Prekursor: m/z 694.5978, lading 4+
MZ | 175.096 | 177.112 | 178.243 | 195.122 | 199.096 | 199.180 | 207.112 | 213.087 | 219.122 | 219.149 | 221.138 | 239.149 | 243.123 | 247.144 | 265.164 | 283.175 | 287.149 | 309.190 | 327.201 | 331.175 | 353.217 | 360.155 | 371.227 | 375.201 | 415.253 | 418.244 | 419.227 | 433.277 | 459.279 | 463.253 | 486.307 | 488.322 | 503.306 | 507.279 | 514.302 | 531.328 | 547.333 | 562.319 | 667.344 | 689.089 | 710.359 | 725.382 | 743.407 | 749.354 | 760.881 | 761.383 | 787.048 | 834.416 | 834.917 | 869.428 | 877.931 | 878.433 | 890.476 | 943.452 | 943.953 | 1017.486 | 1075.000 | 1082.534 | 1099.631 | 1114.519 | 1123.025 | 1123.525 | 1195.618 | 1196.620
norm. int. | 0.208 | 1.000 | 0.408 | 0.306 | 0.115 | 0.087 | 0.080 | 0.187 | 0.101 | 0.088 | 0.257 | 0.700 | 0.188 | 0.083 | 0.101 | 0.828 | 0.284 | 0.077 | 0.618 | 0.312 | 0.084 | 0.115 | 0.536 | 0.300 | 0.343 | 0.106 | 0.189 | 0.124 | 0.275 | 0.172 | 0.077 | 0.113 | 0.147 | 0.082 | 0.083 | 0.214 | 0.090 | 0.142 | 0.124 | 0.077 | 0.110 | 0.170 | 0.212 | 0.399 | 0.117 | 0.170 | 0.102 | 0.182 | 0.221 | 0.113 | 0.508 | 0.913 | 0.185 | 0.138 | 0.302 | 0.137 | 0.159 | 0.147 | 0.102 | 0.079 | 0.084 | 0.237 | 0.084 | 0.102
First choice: [+43.0058]-KFVIPDFMSFTSHIDELYESAKK (confidence 70%); or K[+43.0058]FVIPDFMSFTSHIDELYESAKK (confidence 10%)
Measured neutral mass: 2774.362 Da
Fragment ions under the best match: 878.43 [y15²⁺ M+1], 877.93 [y15²⁺], 943.95 [y16²⁺ M+1], 834.92 [y14²⁺ M+1], 531.33 [b4], 743.41 [b6], 890.48 [b7], 834.42 [y14²⁺], 725.38 [y6], 761.38 [y13²⁺ M+1], 1082.53 [y9], 562.32 [y5], 943.45 [y16²⁺], 1017.49 [b17-NH3²⁺], 433.28 [y4], 760.88 [y13²⁺], 360.16 [int. PDF], 710.36 [y12²⁺], 418.24 [b3], 1196.62 [y10 M+1], 1123.03 [y19²⁺], 1195.62 [y10], 514.30 [b4-NH3], 1114.52 [y19-NH3²⁺]

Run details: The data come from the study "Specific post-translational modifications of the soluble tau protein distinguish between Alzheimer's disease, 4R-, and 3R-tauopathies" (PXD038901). The sample originates from Homo sapiens. The sample: material: post mortem brain cortex. Digest: trypsin. How were the spectra acquired? On Orbitrap Fusion Lumos, using HCD.